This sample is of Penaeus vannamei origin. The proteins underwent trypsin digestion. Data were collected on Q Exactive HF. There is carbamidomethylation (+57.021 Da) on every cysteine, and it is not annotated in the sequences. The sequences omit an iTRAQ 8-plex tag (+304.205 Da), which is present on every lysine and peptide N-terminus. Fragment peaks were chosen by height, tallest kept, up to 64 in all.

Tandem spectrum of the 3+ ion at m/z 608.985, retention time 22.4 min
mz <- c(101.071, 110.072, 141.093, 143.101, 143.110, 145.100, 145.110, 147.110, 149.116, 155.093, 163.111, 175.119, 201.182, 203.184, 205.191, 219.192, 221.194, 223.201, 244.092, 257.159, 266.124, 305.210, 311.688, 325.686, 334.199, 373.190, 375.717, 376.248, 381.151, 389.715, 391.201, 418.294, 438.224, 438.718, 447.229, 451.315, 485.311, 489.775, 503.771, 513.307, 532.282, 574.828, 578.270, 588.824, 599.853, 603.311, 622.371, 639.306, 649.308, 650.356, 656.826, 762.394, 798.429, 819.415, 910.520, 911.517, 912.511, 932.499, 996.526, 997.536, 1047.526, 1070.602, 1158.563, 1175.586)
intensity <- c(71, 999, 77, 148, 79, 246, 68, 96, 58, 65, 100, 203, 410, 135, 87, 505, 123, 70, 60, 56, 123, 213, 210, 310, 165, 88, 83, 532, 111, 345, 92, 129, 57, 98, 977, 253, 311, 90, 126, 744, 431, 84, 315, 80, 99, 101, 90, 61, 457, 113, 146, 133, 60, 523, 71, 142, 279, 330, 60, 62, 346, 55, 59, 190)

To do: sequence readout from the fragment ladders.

Given a precursor m/z of 608.985 and a charge of 3+, the neutral mass equals 1823.933 Da.

From the C-terminus, the y series, with water plus one proton (19.018) as its origin:
y1 175.119: +156.101 = R
y? 578.270: +403.151 = a gap that this step does not resolve
y? 649.308: +71.038 = A
y? 762.394: +113.086 = L/I
y? 819.415: +57.021 = G
y? 932.499: +113.084 = L/I
y? 1047.526: +115.027 = D
y? 1175.586: +128.060 = Q
Between the last y ion and the whole peptide (MH+): 649.35 = a gap that this step does not resolve

From the N-terminus, the b series, with one proton (1.007) as its origin:
b1 376.248: +375.241 = A with the terminal +304.21
b2 513.307: +137.059 = H
b3 650.356: +137.049 = H

So far the sequence reads AHHQDLGLA(403.151 Da)R, with masses in place of the unread parts. I and L are not distinguished.

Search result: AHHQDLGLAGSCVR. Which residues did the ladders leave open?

Gap 403.151 -> GSC[+57.0215]V (403.153)
Calculated mass 1823.937 Da; observed 1823.933 Da.

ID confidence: 99%
Fragment assignments:
mz,ion
101.071,imm Q
110.072,imm H
175.119,y1+
244.092,int. QD
257.159,b2++
266.124,int. HQ
305.210,tag ion
325.686,b3++
373.190,y7-NH3++
376.248,b1+
381.151,int. HQD
389.715,b4++
438.224,b5-H2O++
438.718,b5-NH3++
447.229,b5++
485.311,a2+
503.771,b6++
513.307,b2+
532.282,b7++
578.270,y5+
588.824,b8++
603.311,precursor-NH3+++
622.371,a3+
649.308,y6+
650.356,b3+
656.826,y12++
762.394,y7+
819.415,y8+
932.499,y9+
1047.526,y10+
1158.563,y11-NH3+
1175.586,y11+